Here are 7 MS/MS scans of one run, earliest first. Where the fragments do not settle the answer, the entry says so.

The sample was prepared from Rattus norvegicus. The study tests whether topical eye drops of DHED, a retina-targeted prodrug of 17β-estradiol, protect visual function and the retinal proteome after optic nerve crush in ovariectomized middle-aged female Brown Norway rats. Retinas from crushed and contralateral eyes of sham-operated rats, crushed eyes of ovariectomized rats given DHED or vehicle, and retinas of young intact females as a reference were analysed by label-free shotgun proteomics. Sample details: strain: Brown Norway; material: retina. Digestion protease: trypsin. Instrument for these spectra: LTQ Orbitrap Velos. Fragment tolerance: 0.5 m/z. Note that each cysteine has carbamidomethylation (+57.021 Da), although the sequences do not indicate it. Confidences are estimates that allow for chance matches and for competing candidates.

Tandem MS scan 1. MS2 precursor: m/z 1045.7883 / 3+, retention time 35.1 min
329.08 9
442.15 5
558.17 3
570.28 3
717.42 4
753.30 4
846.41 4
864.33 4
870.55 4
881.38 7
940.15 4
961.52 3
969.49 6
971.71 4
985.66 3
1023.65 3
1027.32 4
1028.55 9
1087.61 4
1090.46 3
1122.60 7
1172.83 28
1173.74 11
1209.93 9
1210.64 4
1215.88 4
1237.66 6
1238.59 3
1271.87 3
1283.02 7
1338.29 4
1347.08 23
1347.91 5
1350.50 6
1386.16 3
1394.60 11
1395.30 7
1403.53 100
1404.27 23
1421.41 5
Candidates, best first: {"LQANWNREEEEEEEEEEDEFQIPGR as its M+1 isotope": "high"}
Fragment matches:
  329.08 y3
  570.28 y5
  717.42 y6
  846.41 y7
  961.52 y8
  1087.61 b17^2+
  1090.46 y9
  1209.93 b19^2+
  1283.02 b20^2+
  1347.08 b21^2+
  1394.60 b22-H2O^2+
  1403.53 b22^2+

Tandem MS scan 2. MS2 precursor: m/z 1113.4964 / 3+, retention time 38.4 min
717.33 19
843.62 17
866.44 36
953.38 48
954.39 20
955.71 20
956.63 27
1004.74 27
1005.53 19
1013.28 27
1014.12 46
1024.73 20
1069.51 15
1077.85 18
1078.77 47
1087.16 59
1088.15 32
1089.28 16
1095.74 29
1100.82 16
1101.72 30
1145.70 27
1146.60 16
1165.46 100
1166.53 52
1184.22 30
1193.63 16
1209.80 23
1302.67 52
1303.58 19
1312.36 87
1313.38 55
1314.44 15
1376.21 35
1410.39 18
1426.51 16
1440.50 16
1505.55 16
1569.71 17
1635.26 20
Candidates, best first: {"QAEEEFWQNQHPQPYIFPDSPGGTSYER as its M+1 isotope": "moderate", "Q(+0.98)AEEEFWQNQHPQPYIFPDSPGGTSYER": "very low"}
Fragment matches under the best match:
  717.33 b6-NH3
  843.62 y15^2+
  866.44 y8
  953.38 y9
  954.39 y9 iso1
  955.71 y17^2+
  1013.28 b16^2+
  1024.73 y18^2+
  1077.85 b17-H2O^2+
  1087.16 b17^2+
  1145.70 y20^2+
  1165.46 y11
  1166.53 y11 iso1
  1184.22 b19-H2O^2+
  1209.80 y21^2+
  1302.67 y22^2+
  1312.36 y12
  1313.38 y12 iso1
  1376.21 y23^2+
  1410.39 b11-NH3
  1440.50 y24^2+
  1505.55 y25^2+
  1569.71 y26^2+

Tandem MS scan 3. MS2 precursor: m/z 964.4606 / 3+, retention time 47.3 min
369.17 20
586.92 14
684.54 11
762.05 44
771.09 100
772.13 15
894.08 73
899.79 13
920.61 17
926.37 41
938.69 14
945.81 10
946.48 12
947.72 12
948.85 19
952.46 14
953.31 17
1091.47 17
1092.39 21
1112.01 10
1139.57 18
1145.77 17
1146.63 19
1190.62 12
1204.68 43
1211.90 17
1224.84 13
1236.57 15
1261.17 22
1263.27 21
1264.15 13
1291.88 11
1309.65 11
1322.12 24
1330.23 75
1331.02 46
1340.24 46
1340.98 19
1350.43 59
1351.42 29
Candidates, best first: {"NPPGFAFVEFEDPRDAADAVRELDGR as its M+1 isotope": "very low", "N(+0.98)PPGFAFVEFEDPRDAADAVRELDGR": "very low"}
Fragment matches under the best match:
  586.92 y11^2+
  762.05 y14-H2O^2+ or b21-H2O^3+
  771.09 y14^2+
  894.08 y24^3+
  926.37 y25^3+
  1263.27 y22^2+
  1291.88 y23^2+
  1330.23 b24^2+
  1340.24 y24^2+
  1350.43 b12
  1351.42 b12 iso1

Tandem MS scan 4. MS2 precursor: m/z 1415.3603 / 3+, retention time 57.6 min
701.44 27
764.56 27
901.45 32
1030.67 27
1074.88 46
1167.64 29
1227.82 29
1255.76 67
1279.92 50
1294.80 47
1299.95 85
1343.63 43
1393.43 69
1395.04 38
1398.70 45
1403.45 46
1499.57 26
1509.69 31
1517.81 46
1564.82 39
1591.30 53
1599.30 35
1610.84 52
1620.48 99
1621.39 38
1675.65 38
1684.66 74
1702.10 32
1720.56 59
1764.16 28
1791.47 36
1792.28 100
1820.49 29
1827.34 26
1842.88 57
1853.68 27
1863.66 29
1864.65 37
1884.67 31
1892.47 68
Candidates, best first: {"SEEITTGSAWFSFLESHNKLDKDNLSYIEHIFEISR as its M+1 isotope": "high"}
Fragment matches:
  764.56 y6
  901.45 y7
  1030.67 y8
  1167.64 y19^2+
  1279.92 y21^2+
  1393.43 y11
  1517.81 y25^2+
  1591.30 y26^2+
  1684.66 y27^2+
  1792.28 y30^2+
  1842.88 y31^2+
  1863.66 y15
  1864.65 y15 iso1

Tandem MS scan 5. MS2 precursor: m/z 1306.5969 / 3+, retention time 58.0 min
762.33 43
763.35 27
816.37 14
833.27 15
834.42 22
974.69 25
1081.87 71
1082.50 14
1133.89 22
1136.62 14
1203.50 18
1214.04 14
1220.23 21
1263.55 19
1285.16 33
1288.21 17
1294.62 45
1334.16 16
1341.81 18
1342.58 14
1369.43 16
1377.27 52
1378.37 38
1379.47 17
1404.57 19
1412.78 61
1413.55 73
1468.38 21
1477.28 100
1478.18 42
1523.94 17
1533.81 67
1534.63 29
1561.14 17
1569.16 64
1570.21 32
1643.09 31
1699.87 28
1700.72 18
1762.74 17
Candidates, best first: {"EMEENFALEAANYQDTIGRLQDEIQNMKEEMAR as its M+1 isotope": "high"}
Fragment matches:
  762.33 b6-H2O
  833.27 b7-H2O
  834.42 b7-NH3
  974.69 y16^2+
  1081.87 y18^2+
  1133.89 y29^3+
  1136.62 y9
  1203.50 y20^2+ or b21-H2O^2+
  1263.55 y32^3+
  1341.81 y22^2+
  1377.27 y23^2+
  1412.78 y24^2+
  1468.38 y25-H2O^2+
  1477.28 y25^2+
  1533.81 y26^2+
  1569.16 y27^2+
  1643.09 y28^2+
  1699.87 y29^2+

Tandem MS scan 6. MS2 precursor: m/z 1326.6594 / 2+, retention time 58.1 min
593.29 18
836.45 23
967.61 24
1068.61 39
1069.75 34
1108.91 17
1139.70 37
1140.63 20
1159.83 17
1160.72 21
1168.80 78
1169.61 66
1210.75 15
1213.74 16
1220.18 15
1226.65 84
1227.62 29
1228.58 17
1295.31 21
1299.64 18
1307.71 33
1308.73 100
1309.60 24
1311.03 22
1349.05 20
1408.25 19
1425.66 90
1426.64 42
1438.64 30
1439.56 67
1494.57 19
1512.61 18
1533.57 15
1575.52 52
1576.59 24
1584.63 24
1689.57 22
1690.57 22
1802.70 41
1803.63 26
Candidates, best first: {"LTTPTYGDLN(+0.98)HLVSATM(+15.99)SGVTTSLR": "very low"}
Fragment matches:
  967.61 y9
  1068.61 y10
  1069.75 y10 iso1
  1139.70 y11 or b22^2+
  1168.80 y22^2+
  1210.75 y23-H2O^2+
  1226.65 y12
  1227.62 y12 iso1
  1299.64 a12
  1438.64 y14
  1575.52 y15
  1576.59 y15 iso1
  1584.63 b15

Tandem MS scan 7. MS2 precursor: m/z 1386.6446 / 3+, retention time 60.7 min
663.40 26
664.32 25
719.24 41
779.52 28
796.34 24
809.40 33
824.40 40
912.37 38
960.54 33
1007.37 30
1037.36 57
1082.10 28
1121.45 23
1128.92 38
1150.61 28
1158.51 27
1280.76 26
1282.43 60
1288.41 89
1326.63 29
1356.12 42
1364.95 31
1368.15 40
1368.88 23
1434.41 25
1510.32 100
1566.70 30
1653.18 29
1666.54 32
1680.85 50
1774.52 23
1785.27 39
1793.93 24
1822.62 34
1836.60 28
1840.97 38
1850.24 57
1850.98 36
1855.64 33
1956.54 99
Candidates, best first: {"IPDPSTWN(+0.98)LNPDASYVYFCANETVHGVEFDFIPDVK": "low", "IPDPSTWNLNPDASYVYFCANETVHGVEFDFIPDVK as its M+1 isotope": "very low"}
Fragment matches under the best match:
  779.52 b7-H2O
  796.34 y20^3+
  912.37 b8
  1007.37 y26^3+
  1368.88 y23^2+
  1510.32 y26^2+
  1774.52 y30^2+
  1785.27 b31-H2O^2+
  1850.98 b32^2+